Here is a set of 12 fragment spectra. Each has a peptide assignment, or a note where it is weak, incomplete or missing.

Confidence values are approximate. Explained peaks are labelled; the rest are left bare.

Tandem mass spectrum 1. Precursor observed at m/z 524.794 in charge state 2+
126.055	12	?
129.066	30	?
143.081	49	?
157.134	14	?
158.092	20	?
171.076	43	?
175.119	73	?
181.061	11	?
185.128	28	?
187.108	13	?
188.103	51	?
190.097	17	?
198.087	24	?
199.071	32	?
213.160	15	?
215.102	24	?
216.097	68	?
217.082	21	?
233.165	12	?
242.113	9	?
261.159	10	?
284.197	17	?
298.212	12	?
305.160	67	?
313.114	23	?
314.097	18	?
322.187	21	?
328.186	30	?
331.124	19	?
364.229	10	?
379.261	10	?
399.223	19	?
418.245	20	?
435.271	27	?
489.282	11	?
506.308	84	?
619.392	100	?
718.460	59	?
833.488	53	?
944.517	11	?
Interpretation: no confident match

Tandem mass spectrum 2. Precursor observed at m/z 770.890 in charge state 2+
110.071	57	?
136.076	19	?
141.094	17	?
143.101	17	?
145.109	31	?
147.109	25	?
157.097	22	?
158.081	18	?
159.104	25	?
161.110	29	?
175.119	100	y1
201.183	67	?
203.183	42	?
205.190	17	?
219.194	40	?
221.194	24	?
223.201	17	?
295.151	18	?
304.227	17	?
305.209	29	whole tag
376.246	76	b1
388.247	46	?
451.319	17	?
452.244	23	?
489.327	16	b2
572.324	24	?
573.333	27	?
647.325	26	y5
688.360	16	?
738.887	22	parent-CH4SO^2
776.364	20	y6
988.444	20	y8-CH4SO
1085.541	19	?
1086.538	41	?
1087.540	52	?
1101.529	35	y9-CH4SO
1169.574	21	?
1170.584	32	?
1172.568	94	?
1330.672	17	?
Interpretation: [+304.2054]-ALM[+15.9949]EEWTGQR
Confidence: good
PTMs: an iTRAQ 8-plex tag on the N-terminus and oxidation on M3
Backbone bonds with an ion: 5 of 9

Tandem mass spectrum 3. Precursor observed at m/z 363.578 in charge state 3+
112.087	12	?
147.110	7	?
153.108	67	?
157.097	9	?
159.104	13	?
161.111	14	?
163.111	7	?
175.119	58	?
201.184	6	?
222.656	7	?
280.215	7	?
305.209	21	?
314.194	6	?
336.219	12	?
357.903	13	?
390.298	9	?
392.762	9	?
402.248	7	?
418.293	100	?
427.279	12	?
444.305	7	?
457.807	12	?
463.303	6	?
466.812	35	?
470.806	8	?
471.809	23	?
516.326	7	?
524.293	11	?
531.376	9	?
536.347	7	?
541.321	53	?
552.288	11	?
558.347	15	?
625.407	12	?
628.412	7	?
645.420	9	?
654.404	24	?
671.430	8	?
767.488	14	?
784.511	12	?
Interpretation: no reliable match

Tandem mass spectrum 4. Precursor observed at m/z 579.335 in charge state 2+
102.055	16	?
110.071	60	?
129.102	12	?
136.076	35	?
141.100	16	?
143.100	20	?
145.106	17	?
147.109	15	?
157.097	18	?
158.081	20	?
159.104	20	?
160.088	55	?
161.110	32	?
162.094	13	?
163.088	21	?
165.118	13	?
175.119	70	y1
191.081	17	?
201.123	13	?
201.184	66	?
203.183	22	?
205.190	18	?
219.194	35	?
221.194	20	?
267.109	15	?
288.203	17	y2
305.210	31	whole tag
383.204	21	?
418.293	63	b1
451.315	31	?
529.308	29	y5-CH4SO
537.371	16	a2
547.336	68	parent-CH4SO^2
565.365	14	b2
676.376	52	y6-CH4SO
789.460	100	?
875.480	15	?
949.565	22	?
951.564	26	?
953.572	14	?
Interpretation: [+304.2054]-LFAM[+15.9949]SIR
Confidence: tentative

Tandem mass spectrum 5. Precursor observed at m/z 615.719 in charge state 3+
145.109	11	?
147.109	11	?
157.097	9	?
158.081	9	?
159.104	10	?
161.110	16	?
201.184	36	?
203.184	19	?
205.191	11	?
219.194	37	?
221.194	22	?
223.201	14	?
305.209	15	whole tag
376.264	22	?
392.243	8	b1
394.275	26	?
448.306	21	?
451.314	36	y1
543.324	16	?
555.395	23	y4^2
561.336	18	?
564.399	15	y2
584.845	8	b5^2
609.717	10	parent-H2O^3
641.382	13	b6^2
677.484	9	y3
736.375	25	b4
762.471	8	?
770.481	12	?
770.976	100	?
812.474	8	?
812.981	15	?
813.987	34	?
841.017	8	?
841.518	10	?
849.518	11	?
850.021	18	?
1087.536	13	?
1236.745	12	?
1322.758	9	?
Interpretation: [+304.2054]-SQTDK[+304.2054]LIK[+304.2054]
Confidence: good
PTMs: an iTRAQ 8-plex tag on the N-terminus, an iTRAQ 8-plex tag on K5 and an iTRAQ 8-plex tag on K8
Backbone bonds with an ion: 5 of 7

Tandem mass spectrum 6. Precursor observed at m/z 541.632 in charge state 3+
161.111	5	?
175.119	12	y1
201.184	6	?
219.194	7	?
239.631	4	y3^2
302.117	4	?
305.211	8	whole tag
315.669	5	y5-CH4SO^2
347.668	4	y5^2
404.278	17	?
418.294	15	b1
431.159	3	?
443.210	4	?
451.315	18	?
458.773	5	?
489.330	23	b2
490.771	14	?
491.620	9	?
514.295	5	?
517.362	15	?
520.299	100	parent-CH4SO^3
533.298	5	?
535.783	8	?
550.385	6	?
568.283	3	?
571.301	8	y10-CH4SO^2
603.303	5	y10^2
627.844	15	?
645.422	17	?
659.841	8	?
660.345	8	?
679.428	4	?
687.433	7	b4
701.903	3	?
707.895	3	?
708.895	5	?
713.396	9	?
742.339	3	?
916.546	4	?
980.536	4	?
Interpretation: [+304.2054]-LAPTLESEM[+15.9949]RR
Confidence: fair

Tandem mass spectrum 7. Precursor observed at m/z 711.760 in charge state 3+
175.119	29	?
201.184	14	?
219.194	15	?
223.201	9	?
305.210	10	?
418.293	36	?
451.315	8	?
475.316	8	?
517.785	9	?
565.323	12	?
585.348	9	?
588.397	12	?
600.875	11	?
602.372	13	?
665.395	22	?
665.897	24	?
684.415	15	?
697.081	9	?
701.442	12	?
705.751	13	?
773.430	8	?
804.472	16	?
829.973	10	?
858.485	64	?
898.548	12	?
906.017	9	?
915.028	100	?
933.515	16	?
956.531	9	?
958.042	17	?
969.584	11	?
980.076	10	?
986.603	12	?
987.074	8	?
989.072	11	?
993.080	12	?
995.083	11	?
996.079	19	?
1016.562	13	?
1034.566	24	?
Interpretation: no reliable match

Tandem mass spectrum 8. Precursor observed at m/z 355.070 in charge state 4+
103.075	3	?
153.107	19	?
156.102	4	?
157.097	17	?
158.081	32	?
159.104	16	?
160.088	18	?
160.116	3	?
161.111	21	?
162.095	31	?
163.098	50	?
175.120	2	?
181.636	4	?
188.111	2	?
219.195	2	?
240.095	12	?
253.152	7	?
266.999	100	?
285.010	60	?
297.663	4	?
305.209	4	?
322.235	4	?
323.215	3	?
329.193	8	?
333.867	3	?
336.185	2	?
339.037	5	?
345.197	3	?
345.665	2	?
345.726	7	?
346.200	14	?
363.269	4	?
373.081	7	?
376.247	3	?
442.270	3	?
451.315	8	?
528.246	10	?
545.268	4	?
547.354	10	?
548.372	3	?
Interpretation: no reliable match

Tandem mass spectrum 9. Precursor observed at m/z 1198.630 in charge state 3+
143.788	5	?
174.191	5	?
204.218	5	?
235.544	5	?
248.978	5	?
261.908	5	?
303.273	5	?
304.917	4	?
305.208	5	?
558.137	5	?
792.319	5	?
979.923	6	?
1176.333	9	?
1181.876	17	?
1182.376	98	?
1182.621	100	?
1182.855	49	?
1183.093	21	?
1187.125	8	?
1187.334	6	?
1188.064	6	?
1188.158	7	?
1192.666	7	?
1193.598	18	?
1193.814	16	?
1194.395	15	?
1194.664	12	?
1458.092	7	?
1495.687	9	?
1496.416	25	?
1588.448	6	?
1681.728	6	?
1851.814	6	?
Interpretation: no peptide assigned

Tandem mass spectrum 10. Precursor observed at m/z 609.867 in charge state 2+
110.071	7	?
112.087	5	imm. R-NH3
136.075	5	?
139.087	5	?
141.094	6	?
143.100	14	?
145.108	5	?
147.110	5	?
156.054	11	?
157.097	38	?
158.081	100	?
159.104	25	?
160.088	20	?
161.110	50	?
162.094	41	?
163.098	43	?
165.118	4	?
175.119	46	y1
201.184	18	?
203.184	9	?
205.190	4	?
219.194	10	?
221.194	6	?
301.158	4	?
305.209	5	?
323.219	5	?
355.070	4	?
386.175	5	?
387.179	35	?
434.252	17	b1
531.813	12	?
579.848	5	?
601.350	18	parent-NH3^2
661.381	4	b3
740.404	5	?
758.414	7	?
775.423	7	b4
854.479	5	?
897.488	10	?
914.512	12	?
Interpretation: [+304.2054]-EINNLRR
Confidence: tentative

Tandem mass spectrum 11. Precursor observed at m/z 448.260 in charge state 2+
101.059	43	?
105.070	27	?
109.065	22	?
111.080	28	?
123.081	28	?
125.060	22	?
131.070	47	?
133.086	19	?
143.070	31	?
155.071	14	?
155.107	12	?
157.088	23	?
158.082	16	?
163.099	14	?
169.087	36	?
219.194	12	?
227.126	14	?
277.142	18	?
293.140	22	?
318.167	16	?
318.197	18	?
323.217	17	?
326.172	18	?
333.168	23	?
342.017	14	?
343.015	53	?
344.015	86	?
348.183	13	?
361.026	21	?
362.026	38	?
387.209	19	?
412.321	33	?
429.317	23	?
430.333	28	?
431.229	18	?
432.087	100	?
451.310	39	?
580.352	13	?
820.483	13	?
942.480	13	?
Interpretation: unknown

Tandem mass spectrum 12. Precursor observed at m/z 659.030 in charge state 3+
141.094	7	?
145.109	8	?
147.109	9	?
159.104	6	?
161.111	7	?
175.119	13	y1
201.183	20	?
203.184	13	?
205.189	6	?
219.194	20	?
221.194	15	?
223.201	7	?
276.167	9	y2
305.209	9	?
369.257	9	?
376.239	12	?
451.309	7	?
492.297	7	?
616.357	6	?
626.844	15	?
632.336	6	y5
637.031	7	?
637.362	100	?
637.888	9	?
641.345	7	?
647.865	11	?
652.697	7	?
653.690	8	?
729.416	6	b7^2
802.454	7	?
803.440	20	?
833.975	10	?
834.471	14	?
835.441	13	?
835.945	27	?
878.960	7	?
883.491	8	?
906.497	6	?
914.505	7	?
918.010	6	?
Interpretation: [+304.2054]-NK[+304.2054]YTIDNLETR
Confidence: tentative

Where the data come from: Sample species: Phaeodactylum tricornutum. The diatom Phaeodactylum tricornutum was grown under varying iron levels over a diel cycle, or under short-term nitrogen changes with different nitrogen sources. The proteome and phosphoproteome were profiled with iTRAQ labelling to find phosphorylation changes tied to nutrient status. Proteins were proteolysed with trypsin. Analysis was carried out on LTQ Orbitrap Velos.